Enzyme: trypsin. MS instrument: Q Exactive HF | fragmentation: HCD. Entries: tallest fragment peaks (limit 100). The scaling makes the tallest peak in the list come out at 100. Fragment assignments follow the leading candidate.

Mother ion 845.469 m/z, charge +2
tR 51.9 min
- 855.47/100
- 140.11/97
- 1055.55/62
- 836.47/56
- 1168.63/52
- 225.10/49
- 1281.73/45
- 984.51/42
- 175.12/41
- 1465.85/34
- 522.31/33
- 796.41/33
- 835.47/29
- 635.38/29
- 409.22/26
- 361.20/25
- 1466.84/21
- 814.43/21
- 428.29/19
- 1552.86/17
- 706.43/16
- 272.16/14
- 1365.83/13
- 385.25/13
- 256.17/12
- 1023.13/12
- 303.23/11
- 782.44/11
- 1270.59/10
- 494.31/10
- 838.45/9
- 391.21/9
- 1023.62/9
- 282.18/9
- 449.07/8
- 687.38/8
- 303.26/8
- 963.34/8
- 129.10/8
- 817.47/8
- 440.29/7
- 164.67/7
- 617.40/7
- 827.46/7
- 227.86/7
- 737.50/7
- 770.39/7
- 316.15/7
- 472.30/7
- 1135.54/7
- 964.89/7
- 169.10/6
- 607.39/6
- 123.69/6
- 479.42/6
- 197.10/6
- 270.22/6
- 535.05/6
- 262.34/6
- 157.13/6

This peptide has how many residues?
16 residues in total.

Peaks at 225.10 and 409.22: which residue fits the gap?
The separation is 184.12, consistent with lysine (K) with propionylation at residue mass 184.12.

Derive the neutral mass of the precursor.
1688.923 Da, found by subtracting 1.00728 from the m/z and multiplying the difference by 2.

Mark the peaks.
169.10: int PA; 175.12: y1; 197.10: a2; 225.10: b2; 272.16: int SK(prop); 385.25: int SK(prop)L; 391.21: b3-H2O; 409.22: b3; 494.31: a4; 522.31: b4; 607.39: a5; 635.38: b5; 687.38: y7; 706.43: b6; 817.47: b7-H2O; 835.47: b7; 836.47: precursor-H2O 2+; 838.45: y9-NH3; 855.47: y9; 984.51: y10; 1055.55: y11; 1168.63: y12; 1281.73: y13; 1465.85: y14; 1552.86: y15

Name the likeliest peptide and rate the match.
#1 HSK(prop)LLAEPAGGLVGER (prob. 90%)

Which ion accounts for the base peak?
At m/z 855.47: y9, corresponding to the last 9 residues (PAGGLVGER), charge 1+.

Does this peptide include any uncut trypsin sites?
Count: 0.